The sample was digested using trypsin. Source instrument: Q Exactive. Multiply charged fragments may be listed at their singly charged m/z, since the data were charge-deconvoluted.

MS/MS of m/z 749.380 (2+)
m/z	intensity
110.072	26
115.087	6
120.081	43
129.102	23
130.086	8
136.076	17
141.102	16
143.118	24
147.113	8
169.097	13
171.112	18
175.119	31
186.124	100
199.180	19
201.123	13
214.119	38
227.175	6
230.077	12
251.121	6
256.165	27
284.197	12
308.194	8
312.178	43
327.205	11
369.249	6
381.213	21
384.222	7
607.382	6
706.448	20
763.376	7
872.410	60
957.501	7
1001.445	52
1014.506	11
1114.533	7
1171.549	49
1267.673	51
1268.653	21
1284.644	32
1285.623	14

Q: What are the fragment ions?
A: y1 at 175.119, y7 at 872.410, y8 at 1001.445, y9 at 1114.533, y10 at 1171.549, y11 at 1284.644, b2 at 214.119, b3 at 327.205, b4 at 384.222, a2 at 186.124, internal-LG-CO at 143.118, internal-LG at 171.112, internal-LGI at 284.197, Imm-F at 120.081

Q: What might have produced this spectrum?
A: NVLGIEGFTNFMR
Est. probability: 99%